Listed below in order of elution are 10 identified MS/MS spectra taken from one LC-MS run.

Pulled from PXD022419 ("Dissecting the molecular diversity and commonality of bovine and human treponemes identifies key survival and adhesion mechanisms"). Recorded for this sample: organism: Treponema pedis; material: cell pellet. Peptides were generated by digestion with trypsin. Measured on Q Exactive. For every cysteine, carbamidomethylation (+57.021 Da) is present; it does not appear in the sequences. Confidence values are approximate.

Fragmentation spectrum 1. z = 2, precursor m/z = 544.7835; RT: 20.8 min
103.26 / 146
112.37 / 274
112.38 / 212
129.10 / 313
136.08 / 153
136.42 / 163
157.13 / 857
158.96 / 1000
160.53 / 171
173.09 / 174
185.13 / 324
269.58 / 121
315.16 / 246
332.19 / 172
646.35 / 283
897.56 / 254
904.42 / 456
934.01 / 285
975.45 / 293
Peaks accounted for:
ion	m/z
y3	332.19
y6	646.35
y8	904.42
b2	185.13
y1-H2O	129.10
y3-NH3	315.16
a2	157.13
Proposed peptide: LAEESNIQGK
Confidence in the match: 90%

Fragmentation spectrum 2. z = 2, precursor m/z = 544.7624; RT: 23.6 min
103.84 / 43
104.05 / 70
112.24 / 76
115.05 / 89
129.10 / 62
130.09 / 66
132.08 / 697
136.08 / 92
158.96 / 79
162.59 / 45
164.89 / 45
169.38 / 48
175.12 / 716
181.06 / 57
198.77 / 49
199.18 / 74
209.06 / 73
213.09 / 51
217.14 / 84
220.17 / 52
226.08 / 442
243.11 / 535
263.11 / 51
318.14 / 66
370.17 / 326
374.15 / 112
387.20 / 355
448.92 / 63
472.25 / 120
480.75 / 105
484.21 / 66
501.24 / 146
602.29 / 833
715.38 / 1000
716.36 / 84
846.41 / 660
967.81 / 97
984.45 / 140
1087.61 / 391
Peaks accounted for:
ion	m/z
y1	175.12
y3	387.20
y4	501.24
y5	602.29
y6	715.38
y7	846.41
b2	243.11
b3	374.15
y3-NH3	370.17
y4-NH3	484.21
b2-NH3	226.08
PD internal	213.09
M immonium	104.05
Proposed peptide: NQMITNPDR
Confidence in the match: 99%

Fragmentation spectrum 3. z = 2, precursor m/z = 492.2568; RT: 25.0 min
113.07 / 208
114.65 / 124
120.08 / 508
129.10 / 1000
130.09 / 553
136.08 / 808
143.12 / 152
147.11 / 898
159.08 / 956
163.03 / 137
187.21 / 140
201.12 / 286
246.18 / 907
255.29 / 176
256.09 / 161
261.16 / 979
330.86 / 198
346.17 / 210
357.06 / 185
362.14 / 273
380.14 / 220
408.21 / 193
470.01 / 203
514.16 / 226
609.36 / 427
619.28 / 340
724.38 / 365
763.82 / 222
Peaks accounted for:
ion	m/z
y1	147.11
y2	246.18
y5	609.36
y6	724.38
b2	159.08
y1-H2O	129.10
y1-NH3	130.09
TV internal	201.12
TDY internal	380.14
Y immonium	136.08
Proposed peptide: TGTDYTVVK
Confidence in the match: 99%

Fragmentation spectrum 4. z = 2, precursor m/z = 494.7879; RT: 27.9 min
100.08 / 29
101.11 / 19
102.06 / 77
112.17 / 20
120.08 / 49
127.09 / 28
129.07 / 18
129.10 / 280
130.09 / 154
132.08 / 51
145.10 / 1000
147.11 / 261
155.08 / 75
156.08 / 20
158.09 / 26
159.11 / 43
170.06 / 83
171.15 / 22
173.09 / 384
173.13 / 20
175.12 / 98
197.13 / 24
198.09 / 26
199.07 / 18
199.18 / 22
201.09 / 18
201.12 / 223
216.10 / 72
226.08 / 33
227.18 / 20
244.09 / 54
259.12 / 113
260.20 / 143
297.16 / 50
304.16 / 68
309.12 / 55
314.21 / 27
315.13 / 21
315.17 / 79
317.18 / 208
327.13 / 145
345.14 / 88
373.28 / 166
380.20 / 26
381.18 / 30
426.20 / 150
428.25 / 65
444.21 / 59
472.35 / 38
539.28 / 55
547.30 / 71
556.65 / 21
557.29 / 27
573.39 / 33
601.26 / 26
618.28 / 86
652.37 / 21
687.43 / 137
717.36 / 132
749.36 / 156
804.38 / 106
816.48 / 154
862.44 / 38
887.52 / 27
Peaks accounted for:
ion	m/z
y1	147.11
y2	260.20
y3	373.28
y4	472.35
y5	573.39
y6	687.43
y7	816.48
y8	887.52
b2	173.09
y1-H2O	129.10
y1-NH3	130.09
b2-H2O	155.08
a2	145.10
TV-CO internal	173.13
NT-H2O internal	198.09
LI-CO internal	199.18
AE internal	201.09
TV internal	201.12
NT internal	216.10
EN-H2O internal	226.08
LI internal	227.18
EN internal	244.09
NTV-H2O internal	297.16
TVL internal	314.21
AEN internal	315.13
NTV internal	315.17
ENT-H2O internal	327.13
ENT internal	345.14
NTVL internal	428.25
ENTV internal	444.21
K immonium	101.11
E immonium	102.06
Proposed peptide: TAENTVLIK
Confidence in the match: 99%

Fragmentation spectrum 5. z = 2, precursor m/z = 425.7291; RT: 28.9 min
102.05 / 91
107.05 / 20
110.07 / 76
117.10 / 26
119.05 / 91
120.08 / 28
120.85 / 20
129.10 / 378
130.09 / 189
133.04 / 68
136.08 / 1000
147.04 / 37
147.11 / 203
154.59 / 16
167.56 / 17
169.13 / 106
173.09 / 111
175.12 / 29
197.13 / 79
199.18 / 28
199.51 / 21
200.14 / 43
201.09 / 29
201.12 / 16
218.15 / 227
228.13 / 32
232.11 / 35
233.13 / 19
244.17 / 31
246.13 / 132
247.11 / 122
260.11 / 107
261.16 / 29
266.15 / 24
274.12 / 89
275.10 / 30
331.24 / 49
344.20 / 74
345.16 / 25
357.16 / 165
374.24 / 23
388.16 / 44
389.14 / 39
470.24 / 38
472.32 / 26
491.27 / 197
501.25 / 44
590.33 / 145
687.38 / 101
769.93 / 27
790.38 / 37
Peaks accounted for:
ion	m/z
y1	147.11
y2	218.15
y3	331.24
y4	491.27
y5	590.33
y6	687.38
y6++	344.20
y1-H2O	129.10
y1-NH3	130.09
y2-H2O	200.14
y2-NH3	201.12
a2	233.13
PV-CO internal	169.13
PV internal	197.13
VC-CO internal	232.11
CI-CO internal	246.13
VC internal	260.11
CI internal	274.12
CIA internal	345.16
PVC internal	357.16
C(cam) immonium	133.04
Y immonium	136.08
Proposed peptide: YPVCIAK
Confidence in the match: 99%

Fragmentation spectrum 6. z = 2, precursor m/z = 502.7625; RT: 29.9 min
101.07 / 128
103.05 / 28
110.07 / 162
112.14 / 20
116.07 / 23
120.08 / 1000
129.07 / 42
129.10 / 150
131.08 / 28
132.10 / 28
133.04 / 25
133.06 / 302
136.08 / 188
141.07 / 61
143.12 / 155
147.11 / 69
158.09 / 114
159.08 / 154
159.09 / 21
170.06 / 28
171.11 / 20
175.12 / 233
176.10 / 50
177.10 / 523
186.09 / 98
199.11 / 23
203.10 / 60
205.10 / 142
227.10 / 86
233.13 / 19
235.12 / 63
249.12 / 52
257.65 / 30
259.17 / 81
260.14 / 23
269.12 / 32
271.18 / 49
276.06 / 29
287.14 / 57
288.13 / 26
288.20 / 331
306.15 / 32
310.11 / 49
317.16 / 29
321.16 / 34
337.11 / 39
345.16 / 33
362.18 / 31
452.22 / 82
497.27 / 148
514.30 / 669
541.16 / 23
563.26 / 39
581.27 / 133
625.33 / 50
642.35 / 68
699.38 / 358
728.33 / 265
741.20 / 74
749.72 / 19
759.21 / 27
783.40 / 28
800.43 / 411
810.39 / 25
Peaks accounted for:
ion	m/z
y1	175.12
y2	288.20
y4	514.30
y4++	257.65
y5	642.35
y6	699.38
y7	800.43
b2	205.10
b3	306.15
y1-NH3	158.09
y2-NH3	271.18
y4-NH3	497.27
y5-NH3	625.33
y7-NH3	783.40
b3-H2O	288.13
b4-H2O	345.16
a2	177.10
TG-CO internal	131.08
TG-H2O internal	141.07
TG internal	159.08
GQ internal	186.09
PE-CO internal	199.11
PE internal	227.10
FT internal	249.12
TGQ-H2O internal	269.12
TGQ internal	287.14
Q immonium	101.07
F immonium	120.08
Proposed peptide: GFTGQPEIR
Confidence in the match: 99%

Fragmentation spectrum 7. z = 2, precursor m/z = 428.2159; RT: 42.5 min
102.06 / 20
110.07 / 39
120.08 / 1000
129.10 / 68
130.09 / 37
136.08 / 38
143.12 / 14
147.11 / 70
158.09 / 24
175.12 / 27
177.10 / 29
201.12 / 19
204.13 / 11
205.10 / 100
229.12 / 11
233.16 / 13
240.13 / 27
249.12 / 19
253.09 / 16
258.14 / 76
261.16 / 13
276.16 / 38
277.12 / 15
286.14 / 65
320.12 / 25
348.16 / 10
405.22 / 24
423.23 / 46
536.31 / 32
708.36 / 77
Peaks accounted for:
ion	m/z
y1	147.11
y2	276.16
y3	423.23
y4	536.31
y6	708.36
b2	205.10
b3	320.12
y1-H2O	129.10
y1-NH3	130.09
y2-H2O	258.14
y3-H2O	405.22
a2	177.10
DL-CO internal	201.12
DL internal	229.12
LF-CO internal	233.16
FE-CO internal	249.12
LF internal	261.16
FE internal	277.12
GDL internal	286.14
E immonium	102.06
F immonium	120.08
Proposed peptide: FGDLFEK
Confidence in the match: 99%

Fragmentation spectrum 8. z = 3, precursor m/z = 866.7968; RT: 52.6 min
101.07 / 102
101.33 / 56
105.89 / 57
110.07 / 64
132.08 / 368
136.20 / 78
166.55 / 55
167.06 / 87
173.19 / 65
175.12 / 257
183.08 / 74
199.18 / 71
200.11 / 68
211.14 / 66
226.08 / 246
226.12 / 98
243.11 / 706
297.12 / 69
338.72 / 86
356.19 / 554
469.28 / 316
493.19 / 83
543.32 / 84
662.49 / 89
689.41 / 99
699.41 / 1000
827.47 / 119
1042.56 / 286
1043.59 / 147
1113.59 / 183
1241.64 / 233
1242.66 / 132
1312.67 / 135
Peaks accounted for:
ion	m/z
y1	175.12
y6	699.41
y7	827.47
y9	1042.56
y10	1113.59
y11	1241.64
y23++	1242.66
b2	243.11
b3	356.19
b4	469.28
b2-NH3	226.08
QP internal	226.12
Q immonium	101.07
Proposed peptide: NQILIQSGTAM(+15.99)LAQANTQPQSVIR
Confidence in the match: 90%

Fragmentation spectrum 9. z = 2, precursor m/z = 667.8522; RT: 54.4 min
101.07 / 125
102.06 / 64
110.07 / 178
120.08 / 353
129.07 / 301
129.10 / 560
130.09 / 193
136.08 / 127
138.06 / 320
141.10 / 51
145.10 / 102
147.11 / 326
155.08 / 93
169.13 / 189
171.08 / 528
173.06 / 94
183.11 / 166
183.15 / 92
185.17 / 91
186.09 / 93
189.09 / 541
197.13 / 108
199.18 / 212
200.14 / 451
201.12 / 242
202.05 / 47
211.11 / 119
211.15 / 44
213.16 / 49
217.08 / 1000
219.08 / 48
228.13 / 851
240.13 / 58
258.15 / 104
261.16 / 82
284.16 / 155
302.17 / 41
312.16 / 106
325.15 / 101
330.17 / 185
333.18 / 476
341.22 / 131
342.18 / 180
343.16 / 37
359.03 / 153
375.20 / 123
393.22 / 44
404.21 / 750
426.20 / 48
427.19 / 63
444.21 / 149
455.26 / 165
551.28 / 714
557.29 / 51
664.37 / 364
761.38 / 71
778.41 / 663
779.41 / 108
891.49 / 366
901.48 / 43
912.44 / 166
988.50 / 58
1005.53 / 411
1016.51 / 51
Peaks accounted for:
ion	m/z
y1	147.11
y3	333.18
y4	404.21
y5	551.28
y6	664.37
y7	778.41
y8	891.49
y9	1005.53
b2	217.08
b3	330.17
b4	444.21
b5	557.29
y1-H2O	129.10
y1-NH3	130.09
y2-H2O	258.15
y7-NH3	761.38
y9-NH3	988.50
b3-H2O	312.16
b4-H2O	426.20
b4-NH3	427.19
a2	189.09
a3	302.17
AG-CO internal	101.07
AG internal	129.07
IN-CO internal	200.14
IN internal	228.13
LF internal	261.16
INL internal	341.22
NLN internal	342.18
DIN internal	343.16
NLF internal	375.20
INLN internal	455.26
E immonium	102.06
F immonium	120.08
Proposed peptide: TDINLNLFAGEK
Confidence in the match: 99%

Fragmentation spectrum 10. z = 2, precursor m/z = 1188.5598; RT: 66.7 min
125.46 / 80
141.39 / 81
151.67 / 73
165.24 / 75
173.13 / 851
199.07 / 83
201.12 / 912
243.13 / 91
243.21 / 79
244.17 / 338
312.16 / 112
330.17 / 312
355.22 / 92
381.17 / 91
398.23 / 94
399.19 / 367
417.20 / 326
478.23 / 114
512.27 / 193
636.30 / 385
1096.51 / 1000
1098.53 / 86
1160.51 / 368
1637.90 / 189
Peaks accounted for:
ion	m/z
y2	244.17
y4	478.23
y6	636.30
b2	201.12
b3	330.17
b4	417.20
b3-H2O	312.16
b4-H2O	399.19
b5-H2O	512.27
a2	173.13
IE internal	243.13
Proposed peptide: SIESLLDGTNWPTYYSASM(+15.99)PK
Confidence in the match: 90%